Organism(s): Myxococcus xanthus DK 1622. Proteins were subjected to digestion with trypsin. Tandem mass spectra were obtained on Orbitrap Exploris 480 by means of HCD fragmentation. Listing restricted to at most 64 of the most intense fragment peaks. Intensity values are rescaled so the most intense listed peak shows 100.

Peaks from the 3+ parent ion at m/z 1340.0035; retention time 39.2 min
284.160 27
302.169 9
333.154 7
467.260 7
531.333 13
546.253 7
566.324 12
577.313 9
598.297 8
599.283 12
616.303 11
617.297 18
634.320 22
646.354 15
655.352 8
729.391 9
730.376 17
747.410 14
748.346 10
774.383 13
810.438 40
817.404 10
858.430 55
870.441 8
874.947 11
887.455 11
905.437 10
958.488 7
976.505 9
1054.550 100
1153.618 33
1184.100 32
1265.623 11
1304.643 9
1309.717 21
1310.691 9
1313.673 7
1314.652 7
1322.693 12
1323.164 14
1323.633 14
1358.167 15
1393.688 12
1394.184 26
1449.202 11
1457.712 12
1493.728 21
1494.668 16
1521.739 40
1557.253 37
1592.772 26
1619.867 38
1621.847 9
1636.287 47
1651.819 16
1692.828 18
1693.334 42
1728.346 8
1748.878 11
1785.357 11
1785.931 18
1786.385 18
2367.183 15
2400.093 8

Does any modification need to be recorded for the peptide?
Yes, it has carbamidomethylation on C20.

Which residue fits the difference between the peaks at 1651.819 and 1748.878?
The gap comes to 97.059. The residue that fits is proline (P), residue mass 97.053.

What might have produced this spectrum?
STLFNALSAAGAQAANYPFC(cam)TIEPNVGVVPVPDDRLDK (99%)

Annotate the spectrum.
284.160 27 b3-H2O
302.169 9 b3
333.154 7 internal-FNA
467.260 7 internal-PNVGV
531.333 13 y4
546.253 7 b5-NH3
566.324 12 internal-PNVGVV
577.313 9 y10++
598.297 8 ?
599.283 12 ?
616.303 11 b6-H2O
617.297 18 b6-NH3
634.320 22 b6
646.354 15 y5
655.352 8 y12++
729.391 9 b7-H2O
730.376 17 b7-NH3
747.410 14 b7
748.346 10 ?
774.383 13 ?
810.438 40 y15++
817.404 10 b8-NH3
858.430 55 y7
870.441 8 ?
874.947 11 y16++
887.455 11 b9-H2O
905.437 10 ?
958.488 7 b10-H2O
976.505 9 b10
1054.550 100 y9
1153.618 33 y10
1184.100 32 y21++
1265.623 11 y22++
1304.643 9 ?
1309.717 21 y12
1310.691 9 ?
1313.673 7 y23-H2O++
1314.652 7 ?
1322.693 12 ?
1323.164 14 ?
1323.633 14 ?
1358.167 15 y24++
1393.688 12 y25++
1394.184 26 y25++ isotope
1449.202 11 y26-NH3++
1457.712 12 y26++
1493.728 21 ?
1494.668 16 ?
1521.739 40 y28++
1557.253 37 y29++
1592.772 26 y30++
1619.867 38 y15
1621.847 9 ?
1636.287 47 y31++
1651.819 16 b17
1692.828 18 y32++
1693.334 42 y32++ isotope
1728.346 8 y33++
1748.878 11 b18
1785.357 11 y34++
1785.931 18 ?
1786.385 18 ?
2367.183 15 y21
2400.093 8 ?

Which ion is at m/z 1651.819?
The ion observed at m/z 1651.819 is b17. It represents the first 17 residues (STLFNALSAAGAQAANY), charge 1+.

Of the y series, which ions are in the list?
y4, y5, y7, y9, y10, y12, y15, y16, y21, y22, y24, y25, y26, y28, y29, y30, y31, y32, y33 and y34.

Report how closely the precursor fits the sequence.
From the calculated m/z, 1340.0053, an error of -1.4 ppm follows.